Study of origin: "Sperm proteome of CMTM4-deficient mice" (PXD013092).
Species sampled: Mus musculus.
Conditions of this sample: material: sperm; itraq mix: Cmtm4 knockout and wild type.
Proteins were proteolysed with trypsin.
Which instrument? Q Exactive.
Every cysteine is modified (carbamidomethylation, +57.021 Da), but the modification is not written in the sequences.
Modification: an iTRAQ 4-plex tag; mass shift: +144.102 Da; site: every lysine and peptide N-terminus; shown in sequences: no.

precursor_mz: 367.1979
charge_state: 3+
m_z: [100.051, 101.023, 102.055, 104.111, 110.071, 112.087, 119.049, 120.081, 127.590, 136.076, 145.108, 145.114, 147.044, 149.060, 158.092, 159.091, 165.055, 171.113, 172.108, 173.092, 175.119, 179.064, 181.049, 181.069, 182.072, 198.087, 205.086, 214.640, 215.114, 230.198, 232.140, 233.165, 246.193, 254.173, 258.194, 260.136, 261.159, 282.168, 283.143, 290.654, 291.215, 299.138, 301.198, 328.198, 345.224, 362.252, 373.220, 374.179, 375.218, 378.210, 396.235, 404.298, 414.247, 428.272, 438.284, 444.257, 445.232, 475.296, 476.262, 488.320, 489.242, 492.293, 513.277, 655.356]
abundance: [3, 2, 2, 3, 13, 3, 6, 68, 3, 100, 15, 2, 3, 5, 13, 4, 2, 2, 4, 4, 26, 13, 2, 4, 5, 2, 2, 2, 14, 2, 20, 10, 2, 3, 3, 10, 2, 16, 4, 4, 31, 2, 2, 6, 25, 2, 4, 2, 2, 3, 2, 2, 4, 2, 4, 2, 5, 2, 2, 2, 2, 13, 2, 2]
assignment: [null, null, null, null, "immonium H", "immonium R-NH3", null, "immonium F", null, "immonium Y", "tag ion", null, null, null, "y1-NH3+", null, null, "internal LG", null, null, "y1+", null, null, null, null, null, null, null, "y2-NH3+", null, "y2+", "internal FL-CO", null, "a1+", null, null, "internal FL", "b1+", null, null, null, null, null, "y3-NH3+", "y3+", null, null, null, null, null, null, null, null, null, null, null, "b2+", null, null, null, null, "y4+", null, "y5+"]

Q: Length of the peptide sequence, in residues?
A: Residues: 7.

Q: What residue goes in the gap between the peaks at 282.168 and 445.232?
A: A residue mass of 163.063, that of tyrosine (Y), matches the observed gap of 163.064.

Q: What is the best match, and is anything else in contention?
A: HYYFLGR (prob. 0.99)

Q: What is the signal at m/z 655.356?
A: Peak at m/z 655.356, assigned y5+: the last 5 residues (YFLGR), charge 1+.